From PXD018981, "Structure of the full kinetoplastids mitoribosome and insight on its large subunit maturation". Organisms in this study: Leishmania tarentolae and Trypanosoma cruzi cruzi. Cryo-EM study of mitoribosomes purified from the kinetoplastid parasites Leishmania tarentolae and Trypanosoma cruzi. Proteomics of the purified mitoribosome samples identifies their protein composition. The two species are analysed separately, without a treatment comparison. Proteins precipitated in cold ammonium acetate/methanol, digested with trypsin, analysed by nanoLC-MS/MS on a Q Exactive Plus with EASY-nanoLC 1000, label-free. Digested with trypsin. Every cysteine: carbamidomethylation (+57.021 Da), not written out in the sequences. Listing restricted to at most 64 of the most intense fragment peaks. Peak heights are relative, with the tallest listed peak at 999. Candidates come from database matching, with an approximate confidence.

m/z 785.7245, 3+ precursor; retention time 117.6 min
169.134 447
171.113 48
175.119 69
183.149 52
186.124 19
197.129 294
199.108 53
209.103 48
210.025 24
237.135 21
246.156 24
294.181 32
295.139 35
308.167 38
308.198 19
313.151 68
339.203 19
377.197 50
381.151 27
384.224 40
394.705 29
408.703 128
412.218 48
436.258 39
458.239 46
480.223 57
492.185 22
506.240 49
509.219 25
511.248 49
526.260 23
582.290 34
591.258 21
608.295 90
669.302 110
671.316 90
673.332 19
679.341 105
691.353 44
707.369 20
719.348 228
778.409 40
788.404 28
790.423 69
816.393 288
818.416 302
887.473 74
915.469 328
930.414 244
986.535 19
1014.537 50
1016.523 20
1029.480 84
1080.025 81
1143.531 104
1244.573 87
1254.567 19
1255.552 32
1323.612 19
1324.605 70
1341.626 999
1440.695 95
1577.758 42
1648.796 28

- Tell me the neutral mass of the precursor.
  The m/z less the proton mass (1.00728), all multiplied by 3, is 2354.152 Da.

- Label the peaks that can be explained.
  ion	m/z
a2	169.134
int. PT-CO	171.113
y1	175.119
b2	197.129
int. PT	199.108
int. AH	209.103
int. HV	237.135
y2	246.156
b3	294.181
int. PTN-H2O	295.139
int. PPL	308.198
int. PTN	313.151
int. PLQ	339.203
y3	377.197
int. GDAH	381.151
int. VPTN	412.218
int. PPLQ	436.258
b9++	458.239
y4	506.240
int. PLQGD	511.248
int. PTNVN	526.260
int. PLQGDA	582.290
y5	669.302
y11++	671.316
int. PTNVNF	673.332
b7	707.369
b8	778.409
y14-NH3++	816.393
a9	887.473
b9	915.469
y7	930.414
b10	1014.537
y8	1029.480
y19++	1080.025
y9	1143.531
y10	1244.573
y11-H2O	1323.612
y11-NH3	1324.605
y11	1341.626
y12	1440.695
y13	1577.758
y14	1648.796

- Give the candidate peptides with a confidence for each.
  VPPLQGDAHVPTNVNFYEMAR
P(correct): 99%

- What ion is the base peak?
  The ion y11 gives the peak at m/z 1341.626; it corresponds to the last 11 residues (PTNVNFYEMAR), charge 1+.

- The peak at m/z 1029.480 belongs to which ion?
  The annotation at m/z 1029.480 is y8, which stands for the last 8 residues (VNFYEMAR), charge 1+.